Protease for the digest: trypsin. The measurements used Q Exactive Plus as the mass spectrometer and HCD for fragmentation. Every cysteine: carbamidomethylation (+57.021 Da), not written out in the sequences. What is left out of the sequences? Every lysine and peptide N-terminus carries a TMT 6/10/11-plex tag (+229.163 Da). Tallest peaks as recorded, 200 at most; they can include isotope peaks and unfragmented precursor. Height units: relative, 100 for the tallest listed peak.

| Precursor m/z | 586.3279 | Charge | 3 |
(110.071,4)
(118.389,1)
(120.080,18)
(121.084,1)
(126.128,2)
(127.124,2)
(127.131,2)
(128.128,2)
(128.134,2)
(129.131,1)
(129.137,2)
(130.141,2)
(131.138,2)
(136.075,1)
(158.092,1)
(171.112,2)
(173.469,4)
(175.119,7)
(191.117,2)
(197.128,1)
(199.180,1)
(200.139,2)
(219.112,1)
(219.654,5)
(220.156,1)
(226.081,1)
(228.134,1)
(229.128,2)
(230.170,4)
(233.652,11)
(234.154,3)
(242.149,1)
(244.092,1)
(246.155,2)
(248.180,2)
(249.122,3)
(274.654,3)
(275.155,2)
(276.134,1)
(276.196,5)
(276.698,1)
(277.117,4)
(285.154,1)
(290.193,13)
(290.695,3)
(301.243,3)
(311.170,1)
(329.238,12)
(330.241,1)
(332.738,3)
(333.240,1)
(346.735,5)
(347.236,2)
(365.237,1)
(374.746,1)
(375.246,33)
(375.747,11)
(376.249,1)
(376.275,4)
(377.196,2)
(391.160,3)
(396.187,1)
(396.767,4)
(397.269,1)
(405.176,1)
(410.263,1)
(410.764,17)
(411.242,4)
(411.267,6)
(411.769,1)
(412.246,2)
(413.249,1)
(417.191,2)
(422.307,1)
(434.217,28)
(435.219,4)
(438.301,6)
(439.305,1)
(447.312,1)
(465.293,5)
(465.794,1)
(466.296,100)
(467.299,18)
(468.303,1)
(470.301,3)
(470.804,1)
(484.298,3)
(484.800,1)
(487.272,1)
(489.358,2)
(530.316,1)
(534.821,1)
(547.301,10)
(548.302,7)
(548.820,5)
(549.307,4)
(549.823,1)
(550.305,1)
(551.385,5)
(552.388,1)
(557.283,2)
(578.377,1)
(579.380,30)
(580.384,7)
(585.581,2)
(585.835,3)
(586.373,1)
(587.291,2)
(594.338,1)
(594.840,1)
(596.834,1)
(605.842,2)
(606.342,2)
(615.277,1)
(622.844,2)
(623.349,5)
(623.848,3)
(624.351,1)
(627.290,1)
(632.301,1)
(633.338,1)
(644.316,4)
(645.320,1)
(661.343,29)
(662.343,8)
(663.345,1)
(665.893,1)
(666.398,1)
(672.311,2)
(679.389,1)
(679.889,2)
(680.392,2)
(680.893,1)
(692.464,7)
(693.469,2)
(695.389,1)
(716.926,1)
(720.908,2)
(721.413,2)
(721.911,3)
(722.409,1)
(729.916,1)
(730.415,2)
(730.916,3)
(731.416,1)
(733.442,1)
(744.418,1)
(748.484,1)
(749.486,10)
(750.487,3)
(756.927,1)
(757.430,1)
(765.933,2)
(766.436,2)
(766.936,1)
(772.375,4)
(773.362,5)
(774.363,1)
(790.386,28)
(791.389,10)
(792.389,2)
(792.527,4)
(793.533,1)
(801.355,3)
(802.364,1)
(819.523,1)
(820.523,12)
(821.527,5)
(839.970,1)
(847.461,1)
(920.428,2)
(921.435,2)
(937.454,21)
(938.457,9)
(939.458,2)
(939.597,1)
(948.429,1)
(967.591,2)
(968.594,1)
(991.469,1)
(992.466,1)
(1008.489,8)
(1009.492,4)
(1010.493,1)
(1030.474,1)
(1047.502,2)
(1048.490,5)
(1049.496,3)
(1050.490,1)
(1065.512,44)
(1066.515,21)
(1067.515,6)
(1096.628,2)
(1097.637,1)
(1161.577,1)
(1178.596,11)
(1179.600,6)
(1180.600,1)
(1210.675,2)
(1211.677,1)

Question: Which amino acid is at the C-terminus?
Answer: Residue: arginine (R).

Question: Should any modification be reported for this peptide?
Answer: No, there is none to report.

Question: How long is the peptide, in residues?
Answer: 14 residues long.

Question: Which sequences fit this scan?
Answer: VHILGAFENIGMAR, 0.99

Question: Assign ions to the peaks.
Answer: [(175.119, "y1"), (246.155, "y2"), (377.196, "y3"), (434.217, "y4"), (547.301, "y5"), (661.343, "y6"), (790.386, "y7"), (937.454, "y8"), (1008.489, "y9"), (1065.512, "y10"), (1178.596, "y11"), (329.238, "b1"), (466.296, "b2"), (233.652, "b2 2+"), (579.380, "b3"), (290.193, "b3 2+"), (692.464, "b4"), (346.735, "b4 2+"), (749.486, "b5"), (375.246, "b5 2+"), (820.523, "b6"), (410.764, "b6 2+"), (967.591, "b7"), (484.298, "b7 2+"), (1096.628, "b8"), (548.820, "b8 2+"), (1210.675, "b9"), (605.842, "b9 2+"), (158.092, "y1-NH3"), (229.128, "y2-NH3"), (417.191, "y4-NH3"), (644.316, "y6-NH3"), (772.375, "y7-H2O"), (773.362, "y7-NH3"), (920.428, "y8-NH3"), (991.469, "y9-NH3"), (1047.502, "y10-H2O"), (1048.490, "y10-NH3"), (1161.577, "y11-NH3"), (596.834, "b9-H2O 2+"), (301.243, "a1"), (438.301, "a2"), (551.385, "a3"), (792.527, "a6"), (939.597, "a7"), (171.112, "LG internal"), (191.117, "AF-CO internal"), (200.139, "NI-CO internal"), (219.112, "AF internal"), (226.081, "EN-H2O internal"), (228.134, "NI internal"), (242.149, "LGA internal"), (244.092, "EN internal"), (249.122, "FE-CO internal"), (276.134, "GAF internal"), (277.117, "FE internal"), (285.154, "NIG internal"), (391.160, "FEN internal"), (405.176, "GAFE internal"), (110.071, "immonium H"), (120.080, "immonium F"), (230.170, "intact tag"), (126.128, "tag reporter"), (127.124, "tag reporter"), (127.131, "tag reporter"), (128.128, "tag reporter"), (128.134, "tag reporter"), (129.131, "tag reporter"), (129.137, "tag reporter"), (130.141, "tag reporter"), (131.138, "tag reporter"), (121.084, "immonium F M+1"), (234.154, "b2 2+ M+1"), (290.695, "b3 2+ M+1"), (330.241, "b1 M+1"), (347.236, "b4 2+ M+1"), (375.747, "b5 2+ M+1"), (376.249, "b5 2+ M+2"), (411.267, "b6 2+ M+1"), (411.769, "b6 2+ M+2"), (435.219, "y4 M+1"), (439.305, "a2 M+1"), (467.299, "b2 M+1"), (468.303, "b2 M+2"), (484.800, "b7 2+ M+1"), (548.302, "y5 M+1"), (549.307, "y5 M+2"), (550.305, "y5 M+3"), (552.388, "a3 M+1"), (580.384, "b3 M+1"), (606.342, "b9 2+ M+1"), (645.320, "y6-NH3 M+1"), (662.343, "y6 M+1"), (663.345, "y6 M+2"), (693.469, "b4 M+1"), (750.487, "b5 M+1"), (774.363, "y7-NH3 M+1"), (791.389, "y7 M+1"), (792.389, "y7 M+2"), (793.533, "a6 M+1"), (821.527, "b6 M+1"), (921.435, "y8-NH3 M+1"), (938.457, "y8 M+1"), (939.458, "y8 M+2"), (968.594, "b7 M+1"), (992.466, "y9-NH3 M+1"), (1009.492, "y9 M+1"), (1010.493, "y9 M+2"), (1049.496, "y10-NH3 M+1"), (1050.490, "y10-NH3 M+2"), (1066.515, "y10 M+1"), (1067.515, "y10 M+2"), (1097.637, "b8 M+1"), (1179.600, "y11 M+1"), (1180.600, "y11 M+2"), (1211.677, "b9 M+1")]